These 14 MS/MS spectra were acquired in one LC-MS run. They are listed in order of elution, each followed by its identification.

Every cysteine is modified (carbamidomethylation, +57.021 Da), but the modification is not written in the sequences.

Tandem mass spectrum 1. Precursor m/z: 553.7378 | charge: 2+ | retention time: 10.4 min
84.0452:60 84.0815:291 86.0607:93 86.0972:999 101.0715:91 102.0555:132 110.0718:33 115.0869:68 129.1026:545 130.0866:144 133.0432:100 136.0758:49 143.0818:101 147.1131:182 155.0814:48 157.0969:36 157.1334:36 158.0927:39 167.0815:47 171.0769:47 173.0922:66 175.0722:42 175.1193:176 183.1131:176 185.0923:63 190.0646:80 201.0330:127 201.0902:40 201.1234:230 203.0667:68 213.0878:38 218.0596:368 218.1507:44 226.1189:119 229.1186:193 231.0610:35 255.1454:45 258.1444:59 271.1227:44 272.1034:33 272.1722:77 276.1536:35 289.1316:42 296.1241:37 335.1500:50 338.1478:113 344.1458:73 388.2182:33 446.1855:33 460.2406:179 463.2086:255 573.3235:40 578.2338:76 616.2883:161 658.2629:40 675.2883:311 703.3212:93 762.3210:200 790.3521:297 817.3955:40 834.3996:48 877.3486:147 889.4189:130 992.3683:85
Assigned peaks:
y1 175.1193
y2 272.1722
y5 616.2883
y6 703.3212
y7 790.3521
y8 889.4189
b2 218.0596
y1-NH3 158.0927
y2-NH3 255.1454
a2 190.0646
a3 289.1316
immonium C(cam) 133.0432
Candidates, best first:
  GCVSSPCSPR: 98%
Probably co-isolated: LDDSPDQCR, charge 2, m/z 553.23; its peaks: b2 229.1186, y2 335.1500, b3 344.1458, y3 463.2086, y4 578.2338, y5 675.2883, y6 762.3210, y7 877.3486

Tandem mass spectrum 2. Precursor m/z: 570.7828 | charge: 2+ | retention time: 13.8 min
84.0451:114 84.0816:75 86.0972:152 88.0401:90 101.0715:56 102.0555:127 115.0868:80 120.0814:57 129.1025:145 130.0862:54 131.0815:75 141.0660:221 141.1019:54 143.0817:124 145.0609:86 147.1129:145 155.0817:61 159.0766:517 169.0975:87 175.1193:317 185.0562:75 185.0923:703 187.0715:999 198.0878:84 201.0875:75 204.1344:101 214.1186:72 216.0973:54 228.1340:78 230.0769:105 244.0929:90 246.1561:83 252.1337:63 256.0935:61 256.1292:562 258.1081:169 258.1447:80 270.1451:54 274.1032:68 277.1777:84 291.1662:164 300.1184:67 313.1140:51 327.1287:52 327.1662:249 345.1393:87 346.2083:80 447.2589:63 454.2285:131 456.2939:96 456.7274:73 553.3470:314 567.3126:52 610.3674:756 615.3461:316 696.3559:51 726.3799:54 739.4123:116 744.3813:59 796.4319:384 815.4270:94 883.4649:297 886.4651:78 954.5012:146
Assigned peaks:
y1 175.1193
y2 246.1561
y4 456.2939
y5 553.3470
y6 610.3674
y7 739.4123
y8 796.4319
y9 883.4649
y10 954.5012
b2 187.0715
b3 258.1081
b4 345.1393
b4-H2O 327.1287
a2 159.0766
internal-SG 145.0609
internal-GP 155.0817
internal-ASG-H2O 198.0878
internal-EA 201.0875
internal-ASG 216.0973
internal-GEG 244.0929
internal-GPP 252.1337
internal-SGE-H2O 256.0935
internal-SGE 274.1032
immonium E-H2O 84.0451
immonium L/I 86.0972
immonium E 102.0555
Candidates, best first:
  GEASGEGPPLAR: 99%
Probably co-isolated: DNTNEIYSGK, charge 2, m/z 570.76; its peaks: y1 147.1129, y2 204.1344, b2 230.0769, y3 291.1662, y4 454.2285, y5 567.3126, y6 696.3559

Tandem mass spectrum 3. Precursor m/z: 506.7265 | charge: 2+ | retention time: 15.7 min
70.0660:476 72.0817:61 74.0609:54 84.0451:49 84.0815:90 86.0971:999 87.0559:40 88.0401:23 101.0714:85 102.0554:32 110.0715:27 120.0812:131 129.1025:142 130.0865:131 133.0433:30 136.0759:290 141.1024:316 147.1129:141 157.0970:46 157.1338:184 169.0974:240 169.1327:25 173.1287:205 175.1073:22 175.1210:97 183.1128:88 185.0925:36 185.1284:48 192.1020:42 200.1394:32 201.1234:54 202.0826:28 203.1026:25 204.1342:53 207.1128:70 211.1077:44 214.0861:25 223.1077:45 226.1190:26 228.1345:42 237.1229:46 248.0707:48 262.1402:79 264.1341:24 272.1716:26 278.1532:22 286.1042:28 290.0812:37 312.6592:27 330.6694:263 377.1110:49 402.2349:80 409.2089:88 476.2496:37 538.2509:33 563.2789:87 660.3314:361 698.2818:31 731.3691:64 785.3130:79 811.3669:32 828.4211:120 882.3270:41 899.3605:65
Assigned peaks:
y1 147.1129
y2 262.1402
y3 409.2089
y4 538.2509
y5 698.2818
y6 785.3130
y7 899.3605
b2 228.1345
y1-H2O 129.1025
y1-NH3 130.0865
y7-NH3 882.3270
b2-NH3 211.1077
a2 200.1394
internal-SCE 377.1110
immonium E-H2O 84.0451
immonium K-NH3 84.0815
immonium L/I 86.0971
immonium N 87.0559
immonium D 88.0401
immonium E 102.0554
immonium F 120.0812
immonium C(cam) 133.0433
Candidates, best first:
  INSCEFDK: 99%
Probably co-isolated: ALPAPSTAER, charge 2, m/z 506.77; its peaks: y1 175.1210, b2 185.1284, y4 476.2496, y5 563.2789, y6 660.3314, y7 731.3691, y8 828.4211

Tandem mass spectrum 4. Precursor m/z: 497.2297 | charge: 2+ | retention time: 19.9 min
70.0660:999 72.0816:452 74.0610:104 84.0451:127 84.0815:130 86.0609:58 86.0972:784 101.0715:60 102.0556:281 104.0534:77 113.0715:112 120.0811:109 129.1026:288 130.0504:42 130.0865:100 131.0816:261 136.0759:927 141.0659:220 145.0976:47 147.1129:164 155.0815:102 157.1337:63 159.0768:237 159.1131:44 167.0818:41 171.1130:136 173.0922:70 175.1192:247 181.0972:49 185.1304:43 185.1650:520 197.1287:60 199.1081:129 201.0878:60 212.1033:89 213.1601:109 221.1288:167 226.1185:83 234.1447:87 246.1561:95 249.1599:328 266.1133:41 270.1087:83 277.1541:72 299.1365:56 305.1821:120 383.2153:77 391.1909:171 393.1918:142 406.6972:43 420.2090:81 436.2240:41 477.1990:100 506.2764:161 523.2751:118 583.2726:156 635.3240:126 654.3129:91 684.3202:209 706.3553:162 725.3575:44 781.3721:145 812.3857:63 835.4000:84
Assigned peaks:
y1 175.1192
y3 393.1918
y4 506.2764
y5 635.3240
y6 706.3553
y7 835.4000
b2 159.0768
b2-H2O 141.0659
b3-H2O 270.1087
b6-H2O 583.2726
a2 131.0816
immonium T 74.0610
immonium E-H2O 84.0451
immonium L/I 86.0972
immonium E 102.0556
immonium M 104.0534
Candidates, best first:
  GTEAELSMR: 90%
Probably co-isolated: VLPTYDASK, charge 2, m/z 497.27; its peaks: y1 147.1129, b2 213.1601, y2 234.1447, y3 305.1821, y4 420.2090, y6 684.3202, y7 781.3721

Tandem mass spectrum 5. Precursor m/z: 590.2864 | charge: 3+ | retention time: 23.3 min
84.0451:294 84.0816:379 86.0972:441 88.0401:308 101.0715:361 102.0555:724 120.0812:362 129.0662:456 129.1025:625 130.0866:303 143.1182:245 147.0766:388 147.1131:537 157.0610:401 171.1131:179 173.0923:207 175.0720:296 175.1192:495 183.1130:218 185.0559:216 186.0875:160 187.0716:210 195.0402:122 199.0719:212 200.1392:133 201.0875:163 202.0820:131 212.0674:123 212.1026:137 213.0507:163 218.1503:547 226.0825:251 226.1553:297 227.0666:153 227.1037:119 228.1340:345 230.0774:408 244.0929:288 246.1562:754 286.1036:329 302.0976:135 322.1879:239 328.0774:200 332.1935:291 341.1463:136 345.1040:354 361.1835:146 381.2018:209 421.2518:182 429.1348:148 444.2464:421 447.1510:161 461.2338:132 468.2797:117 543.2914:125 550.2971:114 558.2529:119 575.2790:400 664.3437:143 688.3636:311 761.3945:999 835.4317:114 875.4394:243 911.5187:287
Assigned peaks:
y1 147.1131
y2 218.1503
y4 444.2464
y8 911.5187
b2 129.0662
b3 228.1340
y1-H2O 129.1025
y1-NH3 130.0866
a2 101.0715
a3 200.1392
internal-EDG 302.0976
internal-EPKI 468.2797
immonium E-H2O 84.0451
immonium K-NH3 84.0816
immonium L/I 86.0972
immonium D 88.0401
immonium E 102.0555
Candidates, best first:
  GAVAEDGEEPKIEPEAK: 90%
Probably co-isolated: DNDFLNEGQK, charge 2, m/z 590.28; its peaks: b2 230.0774, y3 332.1935, b3 345.1040, y4 461.2338, y5 575.2790, y6 688.3636, y7 835.4317

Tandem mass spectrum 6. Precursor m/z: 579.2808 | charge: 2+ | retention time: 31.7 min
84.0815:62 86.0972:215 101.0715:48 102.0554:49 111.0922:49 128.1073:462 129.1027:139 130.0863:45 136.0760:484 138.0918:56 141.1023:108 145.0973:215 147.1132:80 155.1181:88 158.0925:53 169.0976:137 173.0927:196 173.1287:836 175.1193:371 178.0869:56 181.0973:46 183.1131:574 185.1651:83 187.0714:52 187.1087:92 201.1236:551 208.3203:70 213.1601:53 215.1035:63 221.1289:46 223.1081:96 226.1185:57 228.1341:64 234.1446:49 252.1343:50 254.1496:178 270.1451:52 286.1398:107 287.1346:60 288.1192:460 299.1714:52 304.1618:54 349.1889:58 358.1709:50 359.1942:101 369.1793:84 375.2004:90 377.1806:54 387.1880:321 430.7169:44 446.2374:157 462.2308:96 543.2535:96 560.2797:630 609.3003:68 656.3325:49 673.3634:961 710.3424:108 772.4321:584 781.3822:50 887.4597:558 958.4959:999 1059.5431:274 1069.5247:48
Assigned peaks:
y1 147.1132
y5 462.2308
y6 609.3003
y7 710.3424
y8 781.3822
b4 377.1806
y1-H2O 129.1027
y1-NH3 130.0863
y9-H2O^2 430.7169
a2 181.0973
a3 252.1343
a4 349.1889
immonium K-NH3 84.0815
immonium Q 101.0715
Candidates, best first:
  [Gln->pyro-Glu]-QPAPATFGGSNK: 90%
Probably co-isolated: VTADVINAAER, charge 2, m/z 579.81; its peaks: y1 175.1193, b2 201.1236, y2 304.1618, y3 375.2004, b4 387.1880, y4 446.2374, y5 560.2797, y6 673.3634, y7 772.4321, y8 887.4597, y9 958.4959, y10 1059.5431

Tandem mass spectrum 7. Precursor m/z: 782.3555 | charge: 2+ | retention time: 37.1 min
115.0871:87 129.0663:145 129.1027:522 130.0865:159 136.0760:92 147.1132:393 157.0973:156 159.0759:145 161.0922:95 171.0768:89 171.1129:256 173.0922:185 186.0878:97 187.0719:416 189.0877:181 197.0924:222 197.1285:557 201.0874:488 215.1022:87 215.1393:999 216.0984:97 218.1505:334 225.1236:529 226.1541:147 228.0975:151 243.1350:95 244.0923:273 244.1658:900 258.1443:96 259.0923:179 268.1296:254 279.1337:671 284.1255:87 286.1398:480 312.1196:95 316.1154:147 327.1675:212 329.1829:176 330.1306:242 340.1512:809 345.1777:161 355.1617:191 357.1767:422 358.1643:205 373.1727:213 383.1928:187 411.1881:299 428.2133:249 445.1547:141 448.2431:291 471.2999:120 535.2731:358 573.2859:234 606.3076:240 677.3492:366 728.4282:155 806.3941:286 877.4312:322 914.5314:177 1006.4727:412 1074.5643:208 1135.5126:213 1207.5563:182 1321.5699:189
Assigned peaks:
y1 147.1132
y2 218.1505
y4 448.2431
y5 535.2731
y6 606.3076
y7 677.3492
y8 806.3941
y9 877.4312
y10 1006.4727
y11 1135.5126
y13 1321.5699
b2 243.1350
b3 358.1643
y1-H2O 129.1027
y1-NH3 130.0865
y3-H2O 329.1829
b2-H2O 225.1236
b3-H2O 340.1512
b4-H2O 411.1881
a2 215.1393
internal-AEE-H2O 312.1196
internal-DAE 316.1154
internal-AEE 330.1306
internal-DAEE 445.1547
Candidates, best first:
  ELDAEEAEAASTEAK: 99%

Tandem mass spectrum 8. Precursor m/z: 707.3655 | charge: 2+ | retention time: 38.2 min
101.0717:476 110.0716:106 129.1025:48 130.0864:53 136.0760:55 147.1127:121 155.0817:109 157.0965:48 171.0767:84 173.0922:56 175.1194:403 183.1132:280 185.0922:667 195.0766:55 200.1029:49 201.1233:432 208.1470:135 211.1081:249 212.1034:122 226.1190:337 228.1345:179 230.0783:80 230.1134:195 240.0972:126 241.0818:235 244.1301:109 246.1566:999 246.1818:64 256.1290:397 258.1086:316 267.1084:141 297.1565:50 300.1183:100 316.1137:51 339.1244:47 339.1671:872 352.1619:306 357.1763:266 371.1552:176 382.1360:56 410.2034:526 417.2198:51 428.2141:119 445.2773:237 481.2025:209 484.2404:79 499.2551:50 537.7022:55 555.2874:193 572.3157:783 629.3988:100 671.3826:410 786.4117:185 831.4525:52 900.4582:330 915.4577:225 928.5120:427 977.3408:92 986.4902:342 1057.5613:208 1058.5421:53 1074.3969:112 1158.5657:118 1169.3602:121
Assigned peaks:
y1 147.1127
y2 246.1818
y4 445.2773
y6 629.3988
y8 831.4525
y9 928.5120
y10 1057.5613
b3 357.1763
y1-H2O 129.1025
y1-NH3 130.0864
b2-H2O 211.1081
b3-H2O 339.1671
a2 201.1233
internal-PSD 300.1183
internal-PSDA 371.1552
internal-PSDAI 484.2404
immonium Q 101.0717
Candidates, best first:
  EVQEPSDAIAQVK: 95%

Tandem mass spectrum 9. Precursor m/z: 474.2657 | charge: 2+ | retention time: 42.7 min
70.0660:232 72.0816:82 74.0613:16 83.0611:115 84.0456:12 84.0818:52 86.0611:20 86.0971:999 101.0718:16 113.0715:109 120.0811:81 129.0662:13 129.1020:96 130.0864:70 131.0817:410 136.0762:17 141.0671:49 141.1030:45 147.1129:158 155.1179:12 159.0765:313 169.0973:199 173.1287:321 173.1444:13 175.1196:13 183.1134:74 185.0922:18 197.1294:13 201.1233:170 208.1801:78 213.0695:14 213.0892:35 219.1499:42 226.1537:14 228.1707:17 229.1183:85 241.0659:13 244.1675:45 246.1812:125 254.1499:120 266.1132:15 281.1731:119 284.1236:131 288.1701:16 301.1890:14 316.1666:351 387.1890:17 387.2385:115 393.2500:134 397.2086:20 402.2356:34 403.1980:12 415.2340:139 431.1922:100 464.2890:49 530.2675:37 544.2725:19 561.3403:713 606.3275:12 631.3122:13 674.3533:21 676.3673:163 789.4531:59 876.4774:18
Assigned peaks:
y1 147.1129
y2 246.1812
y3 393.2500
y4 464.2890
y5 561.3403
y5^2 281.1731
y6 676.3673
y7 789.4531
y8 876.4774
b2 159.0765
b4 387.1890
y1-H2O 129.1020
y1-NH3 130.0864
y2-H2O 228.1707
b2-H2O 141.0671
b3-H2O 254.1499
a2 131.0817
a3 244.1675
internal-PA-CO 141.1030
internal-PA 169.0973
internal-SL-CO 173.1287
internal-SL-H2O 183.1134
internal-DP-CO 185.0922
internal-SL 201.1233
internal-DP 213.0892
internal-LD 229.1183
internal-DPA 284.1236
internal-PAF 316.1666
internal-LDPA 397.2086
internal-PAFV 415.2340
internal-DPAF 431.1922
immonium P 70.0660
immonium V 72.0816
immonium K-NH3 84.0818
immonium L/I 86.0971
immonium F 120.0811
Candidates, best first:
  ASLDPAFVK: 99%

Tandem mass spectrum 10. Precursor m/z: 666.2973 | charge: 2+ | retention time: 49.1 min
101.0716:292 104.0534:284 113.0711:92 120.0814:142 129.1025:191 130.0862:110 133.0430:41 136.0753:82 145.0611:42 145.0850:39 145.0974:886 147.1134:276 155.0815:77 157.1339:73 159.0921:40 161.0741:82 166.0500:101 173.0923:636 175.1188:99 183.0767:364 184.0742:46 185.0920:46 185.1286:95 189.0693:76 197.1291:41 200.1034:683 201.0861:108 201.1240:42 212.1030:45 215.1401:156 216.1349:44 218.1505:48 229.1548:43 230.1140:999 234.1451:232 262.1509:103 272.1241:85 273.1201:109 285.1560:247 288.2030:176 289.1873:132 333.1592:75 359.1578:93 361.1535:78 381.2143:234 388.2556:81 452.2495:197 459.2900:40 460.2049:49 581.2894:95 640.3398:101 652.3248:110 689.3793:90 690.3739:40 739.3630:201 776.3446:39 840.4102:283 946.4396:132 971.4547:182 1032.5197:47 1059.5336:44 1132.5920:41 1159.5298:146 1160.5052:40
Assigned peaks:
y1 147.1134
y2 234.1451
y3 381.2143
y4 452.2495
y5 581.2894
y6 652.3248
y7 739.3630
y8 840.4102
y9 971.4547
y11 1159.5298
b2 173.0923
b3 230.1140
b4 361.1535
y1-H2O 129.1025
y1-NH3 130.0862
y2-H2O 216.1349
b2-H2O 155.0815
b3-H2O 212.1030
a2 145.0974
a4 333.1592
internal-GM-CO 161.0741
internal-AE-H2O 183.0767
internal-GM 189.0693
internal-AE 201.0861
internal-AEA 272.1241
internal-SAEA 359.1578
immonium M 104.0534
immonium F 120.0814
Candidates, best first:
  TAGMMTSAEAFSK: 99%

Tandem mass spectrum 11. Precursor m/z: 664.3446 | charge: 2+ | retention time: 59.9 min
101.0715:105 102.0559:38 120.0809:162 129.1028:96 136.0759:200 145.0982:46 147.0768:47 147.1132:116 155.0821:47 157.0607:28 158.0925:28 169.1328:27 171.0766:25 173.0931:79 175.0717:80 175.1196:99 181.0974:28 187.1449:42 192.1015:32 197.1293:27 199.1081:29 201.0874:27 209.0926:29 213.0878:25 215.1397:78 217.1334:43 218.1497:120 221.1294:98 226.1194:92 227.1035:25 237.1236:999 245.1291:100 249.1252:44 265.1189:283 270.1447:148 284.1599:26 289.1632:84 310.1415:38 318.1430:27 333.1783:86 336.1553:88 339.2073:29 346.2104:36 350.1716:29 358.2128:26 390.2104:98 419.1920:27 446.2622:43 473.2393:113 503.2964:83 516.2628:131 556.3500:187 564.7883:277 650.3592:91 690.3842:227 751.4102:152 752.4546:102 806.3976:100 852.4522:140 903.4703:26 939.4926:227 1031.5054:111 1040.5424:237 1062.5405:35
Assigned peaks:
y1 175.1196
y3 289.1632
y4 390.2104
y5 503.2964
y6 650.3592
y7 751.4102
y8 852.4522
y9 939.4926
y10 1040.5424
b2 175.0717
y1-NH3 158.0925
b2-H2O 157.0607
b3-H2O 270.1447
a2 147.0768
internal-TTF 350.1716
immonium F 120.0809
Candidates, best first:
  SSLTSTTFITGGR: 99%

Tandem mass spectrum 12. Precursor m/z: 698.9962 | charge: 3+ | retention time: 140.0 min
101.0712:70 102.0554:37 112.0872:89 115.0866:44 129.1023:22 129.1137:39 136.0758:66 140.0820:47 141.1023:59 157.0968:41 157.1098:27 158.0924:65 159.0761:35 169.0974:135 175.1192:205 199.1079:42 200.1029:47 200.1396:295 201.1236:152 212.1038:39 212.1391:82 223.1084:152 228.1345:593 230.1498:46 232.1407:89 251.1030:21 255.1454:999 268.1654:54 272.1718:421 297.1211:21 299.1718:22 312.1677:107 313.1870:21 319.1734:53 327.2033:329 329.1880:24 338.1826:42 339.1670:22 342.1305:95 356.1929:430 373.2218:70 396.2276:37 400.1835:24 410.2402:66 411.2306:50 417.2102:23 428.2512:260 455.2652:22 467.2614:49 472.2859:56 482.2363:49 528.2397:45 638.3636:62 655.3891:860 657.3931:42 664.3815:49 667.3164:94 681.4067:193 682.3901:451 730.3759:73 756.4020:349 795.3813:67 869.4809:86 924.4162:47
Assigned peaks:
y1 175.1192
y3 319.1734
y4 482.2363
y6 667.3164
y7 795.3813
y8 924.4162
b2 251.1030
y1-H2O 157.1098
y1-NH3 158.0924
a2 223.1084
immonium Q 101.0712
immonium E 102.0554
immonium R-NH3 112.0872
immonium R 129.1137
immonium Y 136.0758
Candidates, best first:
  SYPAVQAPEDLEQGQYGSR: 90%

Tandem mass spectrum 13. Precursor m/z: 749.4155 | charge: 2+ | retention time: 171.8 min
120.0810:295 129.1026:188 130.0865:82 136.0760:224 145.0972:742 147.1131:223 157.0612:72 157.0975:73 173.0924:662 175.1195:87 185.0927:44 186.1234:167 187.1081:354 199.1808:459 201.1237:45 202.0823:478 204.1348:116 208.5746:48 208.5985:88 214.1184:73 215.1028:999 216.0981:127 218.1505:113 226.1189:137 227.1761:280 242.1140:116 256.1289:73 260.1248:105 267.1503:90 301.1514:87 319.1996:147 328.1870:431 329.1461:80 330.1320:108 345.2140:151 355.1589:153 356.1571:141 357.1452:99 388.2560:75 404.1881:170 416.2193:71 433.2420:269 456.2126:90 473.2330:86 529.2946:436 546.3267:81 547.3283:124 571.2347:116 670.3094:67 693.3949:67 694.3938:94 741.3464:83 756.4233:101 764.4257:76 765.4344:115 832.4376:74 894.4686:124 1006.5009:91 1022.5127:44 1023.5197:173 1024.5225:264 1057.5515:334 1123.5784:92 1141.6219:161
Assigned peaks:
y1 147.1131
y2 204.1348
y4 388.2560
y8 832.4376
y10 1057.5515
b2 215.1028
b3 328.1870
y1-H2O 129.1026
y1-NH3 130.0865
y2-H2O 186.1234
a2 187.1081
internal-PQE 355.1589
internal-PQET 456.2126
internal-PQETD 571.2347
internal-PQETDV 670.3094
Candidates, best first:
  DVLLPQETDVALGK: 99%
Probably co-isolated: TASNVEEAFINTAK, charge 2, m/z 747.88; its peaks: b2 173.0924, y2 218.1505, b3 260.1248, y3 319.1996, y4 433.2420, b5 473.2330, y5 546.3267, y6 693.3949, y7 764.4257, y9 1022.5127

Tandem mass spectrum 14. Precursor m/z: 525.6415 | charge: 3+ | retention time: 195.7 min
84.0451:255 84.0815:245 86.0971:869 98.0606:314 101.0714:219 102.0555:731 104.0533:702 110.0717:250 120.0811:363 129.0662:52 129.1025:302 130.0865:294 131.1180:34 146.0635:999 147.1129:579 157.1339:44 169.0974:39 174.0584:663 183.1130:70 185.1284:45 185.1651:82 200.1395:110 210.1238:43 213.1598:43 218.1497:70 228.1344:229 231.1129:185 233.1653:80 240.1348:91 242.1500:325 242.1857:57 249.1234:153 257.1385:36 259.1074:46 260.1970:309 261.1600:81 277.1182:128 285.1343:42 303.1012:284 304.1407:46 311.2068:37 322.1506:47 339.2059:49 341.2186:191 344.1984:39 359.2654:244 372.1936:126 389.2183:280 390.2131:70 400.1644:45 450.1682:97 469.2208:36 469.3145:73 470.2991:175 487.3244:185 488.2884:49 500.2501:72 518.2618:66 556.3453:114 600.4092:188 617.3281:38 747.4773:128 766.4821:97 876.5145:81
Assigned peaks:
y1 147.1129
y2 218.1497
y6 556.3453
y8 766.4821
b2 129.0662
b3 228.1344
b4 341.2186
y1-H2O 129.1025
y1-NH3 130.0865
b3-H2O 210.1238
a2 101.0714
a3 200.1395
internal-PAA 240.1348
internal-AAV 242.1500
internal-PSH-H2O 304.1407
internal-PSH 322.1506
internal-PAAV 339.2059
internal-PSHF 469.2208
immonium K-NH3 84.0815
immonium L/I 86.0971
immonium H 110.0717
immonium F 120.0811
Candidates, best first:
  AGVLPSHFPLPAAVAK: 90%

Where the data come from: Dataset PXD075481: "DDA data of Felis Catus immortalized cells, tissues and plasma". The sample originates from Felis catus. Experimental condition: material: brain tissue; health: healthy. enzyme=trypsin. Acquisition: HCD on Q Exactive HF.